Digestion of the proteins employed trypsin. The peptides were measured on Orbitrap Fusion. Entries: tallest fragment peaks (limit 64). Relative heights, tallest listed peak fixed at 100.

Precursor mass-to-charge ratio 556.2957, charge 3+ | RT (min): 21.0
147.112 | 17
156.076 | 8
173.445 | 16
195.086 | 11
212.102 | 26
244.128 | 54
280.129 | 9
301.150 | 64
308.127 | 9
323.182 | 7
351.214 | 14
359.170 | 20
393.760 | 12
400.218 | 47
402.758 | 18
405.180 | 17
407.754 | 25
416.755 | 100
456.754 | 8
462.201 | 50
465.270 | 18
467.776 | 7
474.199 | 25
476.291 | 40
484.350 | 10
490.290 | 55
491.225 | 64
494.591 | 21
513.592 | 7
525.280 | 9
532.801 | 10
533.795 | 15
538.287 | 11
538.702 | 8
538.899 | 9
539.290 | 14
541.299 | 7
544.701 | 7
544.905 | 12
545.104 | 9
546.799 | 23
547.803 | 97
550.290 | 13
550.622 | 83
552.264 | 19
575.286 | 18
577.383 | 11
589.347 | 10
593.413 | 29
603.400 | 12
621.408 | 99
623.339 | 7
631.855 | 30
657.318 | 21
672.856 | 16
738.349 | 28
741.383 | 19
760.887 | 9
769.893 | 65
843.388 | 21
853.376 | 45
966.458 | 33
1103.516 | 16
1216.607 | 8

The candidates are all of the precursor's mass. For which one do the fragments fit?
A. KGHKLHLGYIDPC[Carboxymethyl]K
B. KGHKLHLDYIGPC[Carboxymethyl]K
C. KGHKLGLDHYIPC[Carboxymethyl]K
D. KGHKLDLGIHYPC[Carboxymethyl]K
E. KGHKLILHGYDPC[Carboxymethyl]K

Answer: B
Matched b and y ions stand at 16 for A, 21 for B, 12 for C, 12 for D and 12 for E.

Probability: 99%
Fragment annotation:
147.112 → y1
308.127 → y2
405.180 → y3
462.201 → y4
575.286 → y5
738.349 → y6
853.376 → y7
966.458 → y8
1103.516 → y9
552.264 → y9²⁺
1216.607 → y10
672.856 → y11²⁺
741.383 → y12²⁺
494.591 → y12³⁺
769.893 → y13²⁺
323.182 → b3
351.214 → b6²⁺
407.754 → b7²⁺
465.270 → b8²⁺
546.799 → b9²⁺
631.855 → b11²⁺
760.887 → b13²⁺
456.754 → b8-NH3²⁺
538.287 → b9-NH3²⁺
623.339 → b11-NH3²⁺
550.290 → precursor-H2O³⁺
550.622 → precursor-NH3³⁺